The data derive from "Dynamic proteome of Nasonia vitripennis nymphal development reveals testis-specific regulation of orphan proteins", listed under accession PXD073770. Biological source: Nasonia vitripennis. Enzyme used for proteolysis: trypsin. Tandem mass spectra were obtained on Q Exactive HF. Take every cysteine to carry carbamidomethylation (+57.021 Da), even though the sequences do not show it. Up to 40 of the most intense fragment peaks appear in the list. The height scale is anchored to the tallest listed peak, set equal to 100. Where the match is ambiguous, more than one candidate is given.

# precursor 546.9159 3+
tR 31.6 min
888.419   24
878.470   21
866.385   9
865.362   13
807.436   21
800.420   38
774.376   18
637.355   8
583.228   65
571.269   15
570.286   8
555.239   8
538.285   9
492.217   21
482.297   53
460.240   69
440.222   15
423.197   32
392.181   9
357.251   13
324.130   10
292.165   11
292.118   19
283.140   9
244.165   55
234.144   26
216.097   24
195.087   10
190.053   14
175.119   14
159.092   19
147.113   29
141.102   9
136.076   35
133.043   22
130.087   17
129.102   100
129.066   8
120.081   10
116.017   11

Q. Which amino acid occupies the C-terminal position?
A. Lysine, i.e. K.

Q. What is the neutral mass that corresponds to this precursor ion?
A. The m/z less the proton mass (1.00728), all multiplied by 3, is 1637.726 Da.

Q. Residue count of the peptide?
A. 14 amino acid residues.

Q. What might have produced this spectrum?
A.
1. HGEVCPANWQPESK	0.99

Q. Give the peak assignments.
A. 129.10 = y1-H2O, 130.09 = y1-NH3, 133.04 = imm. C(cam), 147.11 = y1, 159.09 = imm. W, 195.09 = b2, 234.14 = y2, 283.14 = internal PAN, 292.12 = b5++, 324.13 = b3, 423.20 = b4, 460.24 = y4, 570.29 = y5-H2O, 571.27 = y5-NH3, 583.23 = b5, 774.38 = y6, 865.36 = b8, 888.42 = y7

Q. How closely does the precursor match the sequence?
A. The m/z should be 546.9158 in theory, so the error is +0.1 ppm.

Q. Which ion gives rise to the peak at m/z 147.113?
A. m/z 147.113 is due to y1, that is, the last residue (K), charge 1+.

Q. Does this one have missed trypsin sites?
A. No site was missed.